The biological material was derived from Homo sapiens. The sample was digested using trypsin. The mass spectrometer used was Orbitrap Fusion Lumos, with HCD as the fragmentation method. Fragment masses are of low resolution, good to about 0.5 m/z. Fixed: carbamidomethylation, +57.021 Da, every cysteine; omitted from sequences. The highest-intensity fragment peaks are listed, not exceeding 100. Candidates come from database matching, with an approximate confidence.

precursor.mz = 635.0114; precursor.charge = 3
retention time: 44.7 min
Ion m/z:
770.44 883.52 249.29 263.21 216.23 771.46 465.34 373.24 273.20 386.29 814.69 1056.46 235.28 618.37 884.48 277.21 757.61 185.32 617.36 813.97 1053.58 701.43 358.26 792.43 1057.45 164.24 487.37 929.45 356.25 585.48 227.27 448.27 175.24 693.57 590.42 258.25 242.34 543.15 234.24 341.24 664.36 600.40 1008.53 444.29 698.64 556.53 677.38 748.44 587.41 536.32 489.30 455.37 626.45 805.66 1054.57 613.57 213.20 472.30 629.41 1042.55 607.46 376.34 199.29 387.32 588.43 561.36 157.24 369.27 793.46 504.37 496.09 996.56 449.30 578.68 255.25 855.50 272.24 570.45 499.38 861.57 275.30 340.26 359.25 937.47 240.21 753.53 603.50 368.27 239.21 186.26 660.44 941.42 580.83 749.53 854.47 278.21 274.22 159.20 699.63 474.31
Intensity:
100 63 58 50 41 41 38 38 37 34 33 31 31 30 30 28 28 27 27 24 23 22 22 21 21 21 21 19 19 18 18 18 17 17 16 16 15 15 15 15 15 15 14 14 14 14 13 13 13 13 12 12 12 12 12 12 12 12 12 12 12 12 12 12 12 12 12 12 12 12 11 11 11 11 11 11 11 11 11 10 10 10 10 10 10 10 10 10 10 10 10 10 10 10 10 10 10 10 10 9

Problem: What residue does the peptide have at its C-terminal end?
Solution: Residue: lysine (K).

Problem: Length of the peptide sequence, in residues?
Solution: Peptide length = 16 residues.

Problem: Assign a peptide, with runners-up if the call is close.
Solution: YILKDDILHDTSLTQK
Conf.: 0.99
Alternatives: none close

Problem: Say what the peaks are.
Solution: 275.30 is y2+, 376.34 is y3+, 489.30 is y4+, 677.38 is y6+, 792.43 is y7+, 929.45 is y8+, 465.34 is y8++, 1042.55 is y9+, 386.29 is y10+++, 693.57 is y12++, 757.61 is y13++, 813.97 is y14++, 277.21 is b2+, 748.44 is b6+, 556.53 is b9++, 664.36 is b11++, 249.29 is a2+, 861.57 is b7+ or y15-H2O++, 793.46 is y7+ isotope

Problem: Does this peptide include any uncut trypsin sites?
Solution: Yes; the enzyme missed 1, after K4.

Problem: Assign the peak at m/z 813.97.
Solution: The ion observed at m/z 813.97 is y14++. It represents the last 14 residues (LKDDILHDTSLTQK), charge 2+.

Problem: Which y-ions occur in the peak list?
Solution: y2, y3, y4, y6, y7, y8, y9, y10, y12, y13 and y14.